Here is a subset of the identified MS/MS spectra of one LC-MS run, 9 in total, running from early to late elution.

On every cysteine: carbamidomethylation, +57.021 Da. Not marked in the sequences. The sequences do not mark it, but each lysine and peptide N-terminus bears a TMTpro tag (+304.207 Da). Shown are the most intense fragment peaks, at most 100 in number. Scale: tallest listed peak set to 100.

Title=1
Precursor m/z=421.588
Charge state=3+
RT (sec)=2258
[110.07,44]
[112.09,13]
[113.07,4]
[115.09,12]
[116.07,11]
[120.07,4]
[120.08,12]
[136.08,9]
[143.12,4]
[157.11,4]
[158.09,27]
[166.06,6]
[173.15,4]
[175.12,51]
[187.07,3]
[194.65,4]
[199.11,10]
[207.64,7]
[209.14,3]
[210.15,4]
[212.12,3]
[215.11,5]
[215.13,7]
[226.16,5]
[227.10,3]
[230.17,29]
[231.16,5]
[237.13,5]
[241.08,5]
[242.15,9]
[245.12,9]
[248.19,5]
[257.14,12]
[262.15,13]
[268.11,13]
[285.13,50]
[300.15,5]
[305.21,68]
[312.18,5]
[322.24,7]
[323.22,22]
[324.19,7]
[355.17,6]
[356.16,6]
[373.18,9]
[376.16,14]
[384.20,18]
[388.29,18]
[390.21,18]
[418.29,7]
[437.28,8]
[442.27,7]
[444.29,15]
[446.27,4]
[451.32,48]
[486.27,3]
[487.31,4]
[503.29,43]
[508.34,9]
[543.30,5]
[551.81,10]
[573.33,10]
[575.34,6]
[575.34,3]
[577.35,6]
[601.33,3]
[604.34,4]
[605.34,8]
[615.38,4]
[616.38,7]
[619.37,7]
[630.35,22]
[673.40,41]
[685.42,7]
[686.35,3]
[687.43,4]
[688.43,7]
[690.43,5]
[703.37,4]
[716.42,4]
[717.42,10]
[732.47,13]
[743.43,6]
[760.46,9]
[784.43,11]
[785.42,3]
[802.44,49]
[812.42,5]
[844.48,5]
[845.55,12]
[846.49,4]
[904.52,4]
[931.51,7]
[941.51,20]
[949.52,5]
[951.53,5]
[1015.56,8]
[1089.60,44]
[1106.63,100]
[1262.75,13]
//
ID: REGILQSR [very strong, 99%]
Elemental formula: C47[13C]7H96N16[15N]2O16
Intensity explained: 37%
Species: Mus musculus
Order taken from the database: none
Fragment matches: 112.09 -> immonium R-NH3; 157.11 -> y1-H2O; 158.09 -> y1-NH3; 175.12 -> y1; 231.16 -> b1^2; 245.12 -> y2-NH3; 262.15 -> y2; 300.15 -> internal EGI; 305.21 -> cleaved tag; 324.19 -> b3^2; 373.18 -> y3-NH3; 390.21 -> y3; 437.28 -> b5^2; 486.27 -> y4-NH3; 503.29 -> y4; 573.33 -> b2-NH3; 616.38 -> y5; 630.35 -> b3-NH3; 673.40 -> y6; 732.47 -> a4; 743.43 -> b4-NH3; 760.46 -> b4; 784.43 -> y7-H2O; 785.42 -> y7-NH3; 802.44 -> y7; 1262.75 -> prec

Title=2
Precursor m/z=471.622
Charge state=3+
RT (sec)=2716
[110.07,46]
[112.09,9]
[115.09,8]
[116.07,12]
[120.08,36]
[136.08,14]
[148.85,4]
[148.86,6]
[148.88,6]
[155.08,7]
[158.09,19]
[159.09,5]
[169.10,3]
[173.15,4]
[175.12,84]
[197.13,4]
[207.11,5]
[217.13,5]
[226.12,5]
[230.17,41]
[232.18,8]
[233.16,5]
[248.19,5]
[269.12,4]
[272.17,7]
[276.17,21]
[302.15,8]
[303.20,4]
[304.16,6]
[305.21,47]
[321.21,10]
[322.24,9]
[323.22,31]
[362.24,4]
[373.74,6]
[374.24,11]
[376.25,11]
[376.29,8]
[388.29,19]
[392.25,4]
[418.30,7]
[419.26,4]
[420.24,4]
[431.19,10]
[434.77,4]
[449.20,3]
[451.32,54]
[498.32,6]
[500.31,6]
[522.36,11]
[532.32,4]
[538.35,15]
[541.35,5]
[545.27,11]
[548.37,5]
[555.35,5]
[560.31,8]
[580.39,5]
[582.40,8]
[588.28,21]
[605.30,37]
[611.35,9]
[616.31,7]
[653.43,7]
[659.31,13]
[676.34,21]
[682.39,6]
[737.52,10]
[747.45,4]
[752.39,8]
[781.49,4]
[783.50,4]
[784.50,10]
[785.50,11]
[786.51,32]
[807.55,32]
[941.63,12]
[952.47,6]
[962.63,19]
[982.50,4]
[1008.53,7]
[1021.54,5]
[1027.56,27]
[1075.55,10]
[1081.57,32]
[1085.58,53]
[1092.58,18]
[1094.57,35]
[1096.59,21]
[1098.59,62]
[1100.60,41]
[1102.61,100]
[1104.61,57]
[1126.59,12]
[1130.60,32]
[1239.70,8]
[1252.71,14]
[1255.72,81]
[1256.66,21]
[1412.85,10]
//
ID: KAPGFER [strong, 95%]
Elemental formula: C52[13C]14H107N13[15N]4O16
Intensity explained: 21%
Species: Mus musculus
Order taken from the database: P3-G4
Fragment matches: 112.09 -> immonium R-NH3; 120.08 -> immonium F; 158.09 -> y1-NH3; 175.12 -> y1; 226.12 -> y3^2; 304.16 -> y2; 305.21 -> cleaved tag; 555.35 -> b5^2; 588.28 -> y5-NH3; 605.30 -> y5; 659.31 -> y6-NH3; 676.34 -> y6; 737.52 -> b1; 962.63 -> b4; 1412.85 -> prec

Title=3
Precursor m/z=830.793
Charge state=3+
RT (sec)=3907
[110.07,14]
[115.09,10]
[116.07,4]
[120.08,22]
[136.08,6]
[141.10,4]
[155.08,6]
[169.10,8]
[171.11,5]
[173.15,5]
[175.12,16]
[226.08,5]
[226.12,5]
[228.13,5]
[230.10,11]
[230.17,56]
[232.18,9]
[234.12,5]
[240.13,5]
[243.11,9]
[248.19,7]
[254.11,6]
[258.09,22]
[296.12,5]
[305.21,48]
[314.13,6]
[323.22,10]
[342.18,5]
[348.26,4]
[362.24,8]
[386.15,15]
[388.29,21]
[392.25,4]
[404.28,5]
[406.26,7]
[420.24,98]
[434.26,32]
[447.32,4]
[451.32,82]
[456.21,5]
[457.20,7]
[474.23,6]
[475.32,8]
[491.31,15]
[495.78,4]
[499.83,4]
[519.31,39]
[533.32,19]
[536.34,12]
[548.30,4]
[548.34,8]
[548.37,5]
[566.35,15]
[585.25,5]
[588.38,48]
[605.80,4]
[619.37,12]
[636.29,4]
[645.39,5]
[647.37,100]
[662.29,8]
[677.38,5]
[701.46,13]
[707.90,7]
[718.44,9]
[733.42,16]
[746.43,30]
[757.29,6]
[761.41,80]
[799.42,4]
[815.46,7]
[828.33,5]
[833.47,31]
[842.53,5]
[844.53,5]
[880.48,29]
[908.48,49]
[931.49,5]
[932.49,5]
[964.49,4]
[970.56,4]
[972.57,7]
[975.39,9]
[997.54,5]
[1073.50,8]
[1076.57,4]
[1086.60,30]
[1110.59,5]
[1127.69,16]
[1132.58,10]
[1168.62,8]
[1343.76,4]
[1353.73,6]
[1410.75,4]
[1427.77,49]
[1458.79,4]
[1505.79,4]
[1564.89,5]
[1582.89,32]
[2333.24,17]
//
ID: DVQNFPAATDEKDK [very strong, 99%]
Elemental formula: C91[13C]21H179N21[15N]6O35
Intensity explained: 50%
Species: Mus musculus
Order taken from the database: P6-A7, T9-D10
Fragment matches: 120.08 -> immonium F; 141.10 -> internal PA-CO; 169.10 -> internal PA; 228.13 -> internal VQ; 240.13 -> internal PAA; 243.11 -> internal QN; 305.21 -> cleaved tag; 342.18 -> internal VQN; 392.25 -> a1; 420.24 -> b1; 451.32 -> y1; 456.21 -> internal PAATD; 491.31 -> a2; 499.83 -> y3^2; 519.31 -> b2; 548.34 -> y2-H2O; 566.35 -> y2; 585.25 -> internal PAATDE; 619.37 -> a3; 647.37 -> b3; 677.38 -> internal DEK; 707.90 -> y7^2; 733.42 -> a4; 761.41 -> b4; 880.48 -> a5; 908.48 -> b5; 1076.57 -> b7; 1127.69 -> y4; 1343.76 -> y6; 1564.89 -> y9-H2O; 1582.89 -> y9
Probable co-eluting peptide: EVNVSPCPTDPCQLHK, 3+, precursor 830.43. Ions: 533.32 -> b2; 588.38 -> y2; 701.46 -> y3; 746.43 -> b4; 833.47 -> b5; 1086.60 -> y6

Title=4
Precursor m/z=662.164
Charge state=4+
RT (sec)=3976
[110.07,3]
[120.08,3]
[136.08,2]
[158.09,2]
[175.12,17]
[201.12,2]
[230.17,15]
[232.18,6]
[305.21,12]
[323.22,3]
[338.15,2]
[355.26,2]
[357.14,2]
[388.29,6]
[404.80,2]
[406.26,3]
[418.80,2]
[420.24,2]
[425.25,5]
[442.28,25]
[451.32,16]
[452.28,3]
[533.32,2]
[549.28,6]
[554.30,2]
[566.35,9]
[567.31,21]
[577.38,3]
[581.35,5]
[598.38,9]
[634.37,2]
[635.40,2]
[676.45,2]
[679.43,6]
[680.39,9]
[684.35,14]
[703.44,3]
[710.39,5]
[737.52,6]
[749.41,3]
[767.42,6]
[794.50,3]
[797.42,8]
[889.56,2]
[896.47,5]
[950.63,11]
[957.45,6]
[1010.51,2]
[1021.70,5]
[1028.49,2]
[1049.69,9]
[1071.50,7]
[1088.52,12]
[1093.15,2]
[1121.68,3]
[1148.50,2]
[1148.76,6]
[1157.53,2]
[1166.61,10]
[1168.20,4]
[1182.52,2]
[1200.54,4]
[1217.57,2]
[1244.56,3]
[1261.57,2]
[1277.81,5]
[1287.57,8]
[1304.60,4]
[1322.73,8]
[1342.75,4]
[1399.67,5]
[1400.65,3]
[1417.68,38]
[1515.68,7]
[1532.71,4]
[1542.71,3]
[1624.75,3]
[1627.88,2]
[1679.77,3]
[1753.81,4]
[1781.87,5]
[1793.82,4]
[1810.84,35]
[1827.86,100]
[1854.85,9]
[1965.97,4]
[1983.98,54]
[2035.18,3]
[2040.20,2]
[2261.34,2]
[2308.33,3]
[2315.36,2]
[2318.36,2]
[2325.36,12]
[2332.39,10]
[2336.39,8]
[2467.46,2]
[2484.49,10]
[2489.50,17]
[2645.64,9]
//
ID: KVNVVEQEKIDK [strong, 90%]
Elemental formula: C94[13C]28H209N21[15N]8O33
Intensity explained: 13%
Order taken from the database: E8-K9
Fragment matches: 305.21 -> cleaved tag; 418.80 -> b2^2; 451.32 -> y1; 566.35 -> y2; 679.43 -> y3; 703.44 -> b7^2; 737.52 -> b1; 950.63 -> b3; 1021.70 -> a4; 1049.69 -> b4; 1148.76 -> b5; 1277.81 -> b6; 2645.64 -> prec
Probable co-eluting peptide: FDLSENCSERPGLR, 3+, precursor 662.00. Ions: 175.12 -> y1; 442.28 -> y4; 567.31 -> b2; 598.38 -> y5; 680.39 -> b3; 767.42 -> b4; 896.47 -> b5; 1010.51 -> b6; 1088.52 -> y9; 1217.57 -> y10; 1304.60 -> y11; 1417.68 -> y12; 1532.71 -> y13; 1542.71 -> b10

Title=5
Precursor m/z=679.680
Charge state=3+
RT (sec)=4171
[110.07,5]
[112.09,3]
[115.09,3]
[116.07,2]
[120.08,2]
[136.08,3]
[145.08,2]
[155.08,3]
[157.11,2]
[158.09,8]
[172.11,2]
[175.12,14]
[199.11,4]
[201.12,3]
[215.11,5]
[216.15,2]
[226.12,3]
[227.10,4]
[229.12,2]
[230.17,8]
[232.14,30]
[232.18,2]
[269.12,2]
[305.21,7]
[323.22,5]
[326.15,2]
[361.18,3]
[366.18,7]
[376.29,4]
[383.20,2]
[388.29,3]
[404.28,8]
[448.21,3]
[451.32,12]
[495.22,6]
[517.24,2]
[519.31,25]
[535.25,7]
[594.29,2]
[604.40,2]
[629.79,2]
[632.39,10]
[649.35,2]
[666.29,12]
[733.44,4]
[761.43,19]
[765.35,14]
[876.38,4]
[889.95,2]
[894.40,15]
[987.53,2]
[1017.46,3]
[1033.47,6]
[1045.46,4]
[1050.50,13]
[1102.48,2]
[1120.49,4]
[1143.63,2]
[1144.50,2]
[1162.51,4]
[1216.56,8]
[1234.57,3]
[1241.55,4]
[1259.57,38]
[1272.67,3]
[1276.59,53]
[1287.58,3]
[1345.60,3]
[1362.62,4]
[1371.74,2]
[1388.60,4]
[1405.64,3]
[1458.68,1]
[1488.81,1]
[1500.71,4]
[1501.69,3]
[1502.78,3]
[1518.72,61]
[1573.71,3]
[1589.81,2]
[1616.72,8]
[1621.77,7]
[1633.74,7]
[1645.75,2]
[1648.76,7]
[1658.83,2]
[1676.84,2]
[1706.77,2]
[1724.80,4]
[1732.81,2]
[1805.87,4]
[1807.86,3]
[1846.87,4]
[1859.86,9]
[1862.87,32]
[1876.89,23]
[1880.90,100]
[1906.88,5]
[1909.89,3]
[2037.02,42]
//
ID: VDLEPEREVMSSEGR [very strong, 99%]
Elemental formula: C78[13C]7H142N22[15N]2O31S
Intensity explained: 60%
Species: Mus musculus
Order taken from the database: P5-E6
Fragment matches: 112.09 -> immonium R-NH3; 157.11 -> y1-H2O; 158.09 -> y1-NH3; 175.12 -> y1; 199.11 -> internal EP-CO; 201.12 -> internal DL-CO; 215.11 -> y2-NH3; 227.10 -> internal EP; 229.12 -> internal DL; 232.14 -> y2; 305.21 -> cleaved tag; 361.18 -> y3; 376.29 -> a1; 383.20 -> internal PER; 404.28 -> b1; 448.21 -> y4; 517.24 -> y5-H2O; 519.31 -> b2; 535.25 -> y5; 604.40 -> a3; 629.79 -> y11-H2O^2; 632.39 -> b3; 666.29 -> y6; 733.44 -> a4; 761.43 -> b4; 765.35 -> y7; 876.38 -> y8-H2O; 894.40 -> y8; 987.53 -> b6; 1033.47 -> y9-NH3; 1050.50 -> y9; 1143.63 -> b7; 1162.51 -> y10-NH3; 1259.57 -> y11-NH3; 1272.67 -> b8; 1276.59 -> y11; 1371.74 -> b9; 1388.60 -> y12-NH3; 1405.64 -> y12; 1500.71 -> y13-H2O; 1501.69 -> y13-NH3; 1502.78 -> b10; 1518.72 -> y13; 1589.81 -> b11; 1616.72 -> y14-NH3; 1633.74 -> y14; 1658.83 -> b12-H2O; 1676.84 -> b12; 1805.87 -> b13; 2037.02 -> prec

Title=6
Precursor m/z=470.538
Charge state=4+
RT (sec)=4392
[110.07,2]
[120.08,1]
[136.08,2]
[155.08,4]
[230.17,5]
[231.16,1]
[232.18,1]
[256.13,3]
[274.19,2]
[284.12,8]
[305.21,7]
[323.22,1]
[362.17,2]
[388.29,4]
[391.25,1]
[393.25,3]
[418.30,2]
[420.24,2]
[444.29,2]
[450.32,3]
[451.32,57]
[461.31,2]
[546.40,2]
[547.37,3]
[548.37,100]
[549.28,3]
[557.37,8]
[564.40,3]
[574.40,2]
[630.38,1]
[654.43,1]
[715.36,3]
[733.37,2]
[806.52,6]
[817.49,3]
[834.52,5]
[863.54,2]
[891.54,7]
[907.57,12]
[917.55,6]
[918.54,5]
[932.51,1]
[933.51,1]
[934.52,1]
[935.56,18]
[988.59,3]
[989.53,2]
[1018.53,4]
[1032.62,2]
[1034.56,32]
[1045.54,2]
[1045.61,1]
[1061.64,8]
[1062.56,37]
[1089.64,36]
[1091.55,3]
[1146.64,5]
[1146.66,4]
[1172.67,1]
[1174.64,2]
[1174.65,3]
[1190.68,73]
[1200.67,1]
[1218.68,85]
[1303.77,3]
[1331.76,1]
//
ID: RIPYTPGEIPK [very strong, 99%]
Elemental formula: C75[13C]14H145N17[15N]4O22
Intensity explained: 75%
Species: Mus musculus
Order taken from the database: P3-Y4
Fragment matches: 136.08 -> immonium Y; 155.08 -> internal PG; 231.16 -> b1^2; 256.13 -> internal TPG; 284.12 -> internal PGE; 305.21 -> cleaved tag; 362.17 -> internal PYT; 451.32 -> y1; 461.31 -> b1; 546.40 -> a2; 548.37 -> y2; 557.37 -> b2-NH3; 574.40 -> b2; 654.43 -> b3-NH3; 806.52 -> a4; 817.49 -> b4-NH3; 834.52 -> b4; 907.57 -> a5; 917.55 -> b5-H2O; 918.54 -> b5-NH3; 935.56 -> b5; 1032.62 -> b6; 1045.61 -> y7; 1061.64 -> a7; 1089.64 -> b7; 1190.68 -> a8; 1200.67 -> b8-H2O; 1218.68 -> b8; 1303.77 -> a9; 1331.76 -> b9

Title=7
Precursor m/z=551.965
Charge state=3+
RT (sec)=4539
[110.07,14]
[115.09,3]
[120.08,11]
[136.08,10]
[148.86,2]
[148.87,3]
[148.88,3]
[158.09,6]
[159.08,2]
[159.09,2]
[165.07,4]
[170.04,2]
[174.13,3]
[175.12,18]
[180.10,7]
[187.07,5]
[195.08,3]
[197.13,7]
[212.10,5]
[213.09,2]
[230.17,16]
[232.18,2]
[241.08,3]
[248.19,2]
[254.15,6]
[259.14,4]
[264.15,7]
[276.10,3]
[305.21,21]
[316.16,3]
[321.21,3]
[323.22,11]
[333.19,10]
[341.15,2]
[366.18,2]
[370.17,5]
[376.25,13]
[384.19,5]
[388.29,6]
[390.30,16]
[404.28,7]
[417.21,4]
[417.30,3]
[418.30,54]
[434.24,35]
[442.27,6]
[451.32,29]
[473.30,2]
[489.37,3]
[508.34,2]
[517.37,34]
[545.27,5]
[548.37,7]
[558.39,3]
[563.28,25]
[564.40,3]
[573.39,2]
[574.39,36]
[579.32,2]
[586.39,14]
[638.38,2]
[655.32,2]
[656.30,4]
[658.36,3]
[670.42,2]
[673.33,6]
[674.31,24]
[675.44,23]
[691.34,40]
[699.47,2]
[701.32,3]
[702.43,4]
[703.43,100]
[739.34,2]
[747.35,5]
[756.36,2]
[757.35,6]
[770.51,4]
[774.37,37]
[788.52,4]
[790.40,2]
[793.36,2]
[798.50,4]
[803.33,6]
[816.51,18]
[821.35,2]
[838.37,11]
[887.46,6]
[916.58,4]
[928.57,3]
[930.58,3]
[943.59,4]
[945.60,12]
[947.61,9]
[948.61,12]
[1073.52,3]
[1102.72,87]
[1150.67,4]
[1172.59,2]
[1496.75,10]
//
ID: LVGEIM(+15.99)QETGTR [very strong, 99%]
Elemental formula: C63[13C]7H121N17[15N]2O24S
Intensity explained: 56%
Species: Mus musculus
Order taken from the database: G10-T11
Fragment matches: 158.09 -> y1-NH3; 159.08 -> internal TG; 175.12 -> y1; 187.07 -> internal GE; 259.14 -> y2-NH3; 276.10 -> internal M(+15.99)Q; 305.21 -> cleaved tag; 316.16 -> y3-NH3; 333.19 -> y3; 390.30 -> a1; 417.21 -> y4-NH3; 418.30 -> b1; 434.24 -> y4; 489.37 -> a2; 517.37 -> b2; 545.27 -> y5-H2O; 563.28 -> y5; 574.39 -> b3; 673.33 -> y6-H2O; 674.31 -> y6-NH3; 675.44 -> a4; 691.34 -> y6; 703.43 -> b4; 774.37 -> y7-CH4SO; 788.52 -> a5; 798.50 -> b5-H2O; 816.51 -> b5; 821.35 -> y7-NH3; 838.37 -> y7; 887.46 -> y8-CH4SO; 1073.52 -> y10-CH4SO; 1172.59 -> y11-CH4SO

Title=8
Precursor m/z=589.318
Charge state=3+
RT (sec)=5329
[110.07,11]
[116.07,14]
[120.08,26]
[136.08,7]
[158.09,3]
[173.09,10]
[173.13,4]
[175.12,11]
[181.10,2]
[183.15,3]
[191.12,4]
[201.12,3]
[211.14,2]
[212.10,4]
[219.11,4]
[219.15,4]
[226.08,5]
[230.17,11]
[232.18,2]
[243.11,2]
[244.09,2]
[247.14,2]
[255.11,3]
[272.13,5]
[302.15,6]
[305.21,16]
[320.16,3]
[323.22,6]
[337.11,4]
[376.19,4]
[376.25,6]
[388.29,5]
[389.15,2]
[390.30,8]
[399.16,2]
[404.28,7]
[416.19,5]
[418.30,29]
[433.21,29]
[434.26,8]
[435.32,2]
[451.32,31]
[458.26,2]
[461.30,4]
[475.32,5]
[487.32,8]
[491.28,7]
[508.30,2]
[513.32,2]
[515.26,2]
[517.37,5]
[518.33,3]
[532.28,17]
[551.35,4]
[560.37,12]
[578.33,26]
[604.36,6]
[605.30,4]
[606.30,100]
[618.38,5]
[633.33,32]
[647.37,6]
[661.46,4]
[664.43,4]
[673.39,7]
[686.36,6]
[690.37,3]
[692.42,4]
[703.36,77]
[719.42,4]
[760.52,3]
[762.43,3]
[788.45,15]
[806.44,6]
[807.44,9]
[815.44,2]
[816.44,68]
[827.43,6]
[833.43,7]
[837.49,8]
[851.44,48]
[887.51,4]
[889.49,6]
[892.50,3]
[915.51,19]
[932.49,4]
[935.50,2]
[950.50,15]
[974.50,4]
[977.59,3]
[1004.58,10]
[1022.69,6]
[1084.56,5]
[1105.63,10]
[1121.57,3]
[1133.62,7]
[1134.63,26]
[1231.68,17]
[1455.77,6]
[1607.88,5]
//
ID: EGDPLVFATVGSNR [very strong, 99%]
Elemental formula: C71[13C]7H125N19[15N]2O25
Intensity explained: 57%
Species: Mus musculus
Order taken from the database: F7-A8, S12-N13
Fragment matches: 120.08 -> immonium F; 158.09 -> y1-NH3; 173.09 -> internal AT; 173.13 -> internal TV-CO; 175.12 -> y1; 183.15 -> internal PL-CO; 191.12 -> internal FA-CO; 201.12 -> internal TV; 211.14 -> internal PL; 219.11 -> internal FA; 219.15 -> internal VF-CO; 247.14 -> internal VF; 272.13 -> y2-NH3; 302.15 -> internal FAT-H2O; 305.21 -> cleaved tag; 320.16 -> internal FAT; 376.19 -> y3; 416.19 -> y4-NH3; 433.21 -> y4; 434.26 -> b1; 491.28 -> b2; 515.26 -> y5-NH3; 532.28 -> y5; 606.30 -> b3; 633.33 -> y6; 686.36 -> y7-H2O; 703.36 -> b4; 788.45 -> a5; 816.44 -> b5; 833.43 -> y8-H2O; 851.44 -> y8; 887.51 -> a6; 915.51 -> b6; 932.49 -> y9-H2O; 950.50 -> y9; 1133.62 -> b8

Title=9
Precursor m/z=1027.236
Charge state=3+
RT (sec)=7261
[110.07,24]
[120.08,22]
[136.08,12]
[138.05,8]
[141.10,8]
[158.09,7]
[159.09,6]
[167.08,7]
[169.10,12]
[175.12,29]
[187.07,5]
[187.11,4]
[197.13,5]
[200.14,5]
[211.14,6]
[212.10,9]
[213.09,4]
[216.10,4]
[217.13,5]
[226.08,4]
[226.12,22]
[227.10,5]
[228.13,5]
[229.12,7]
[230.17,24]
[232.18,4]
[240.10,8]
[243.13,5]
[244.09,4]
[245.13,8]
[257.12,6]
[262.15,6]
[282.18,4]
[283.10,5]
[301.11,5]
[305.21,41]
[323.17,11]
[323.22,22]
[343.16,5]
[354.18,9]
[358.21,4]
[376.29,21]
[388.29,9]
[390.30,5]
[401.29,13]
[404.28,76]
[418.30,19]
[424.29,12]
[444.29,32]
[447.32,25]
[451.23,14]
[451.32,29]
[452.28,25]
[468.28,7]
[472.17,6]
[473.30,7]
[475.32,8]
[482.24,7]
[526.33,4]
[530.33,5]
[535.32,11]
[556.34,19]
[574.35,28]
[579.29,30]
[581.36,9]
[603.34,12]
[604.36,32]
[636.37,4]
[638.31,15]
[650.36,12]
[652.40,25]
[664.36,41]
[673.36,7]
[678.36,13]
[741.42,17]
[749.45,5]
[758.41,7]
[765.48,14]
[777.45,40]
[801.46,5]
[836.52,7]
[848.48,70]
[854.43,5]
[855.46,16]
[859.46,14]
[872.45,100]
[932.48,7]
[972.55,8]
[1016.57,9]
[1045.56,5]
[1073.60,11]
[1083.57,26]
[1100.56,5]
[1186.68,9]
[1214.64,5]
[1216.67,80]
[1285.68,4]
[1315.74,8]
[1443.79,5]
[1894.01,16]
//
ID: VMELAPAGLPPQQQVPFLSVGGDIGVR [very strong, 99%]
Elemental formula: C133[13C]7H228N34[15N]2O39S
Intensity explained: 46%
Species: Mus musculus
Order taken from the database: P6-A7, P10-Q13, P16-F17, S19-V20, G21-D23, I24-V26
Fragment matches: 120.08 -> immonium F; 158.09 -> y1-NH3; 175.12 -> y1; 226.12 -> internal PAG; 282.18 -> internal LAP; 305.21 -> cleaved tag; 323.17 -> internal PPQ; 343.16 -> internal GGDI; 354.18 -> internal PQQ; 358.21 -> internal PFL; 376.29 -> a1; 404.28 -> b1; 444.29 -> y4; 451.23 -> internal PPQQ; 482.24 -> internal PQQQ; 535.32 -> b2; 579.29 -> internal PPQQQ; 636.37 -> a3; 664.36 -> b3; 673.36 -> y7; 678.36 -> internal PPQQQV; 749.45 -> a4; 777.45 -> b4; 848.48 -> b5; 859.46 -> y9; 972.55 -> y10; 1016.57 -> b7; 1073.60 -> b8; 1186.68 -> b9; 1216.67 -> y12; 1315.74 -> y13; 1443.79 -> y14; 1894.01 -> y18

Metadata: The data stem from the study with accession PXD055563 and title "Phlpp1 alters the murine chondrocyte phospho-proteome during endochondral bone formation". Taxonomy: Mus musculus. Sample conditions: material: chondrocytes; extract: total protein (unenriched); fraction: 12. Digestion enzyme: trypsin. The instrument in this experiment was Orbitrap Fusion Lumos.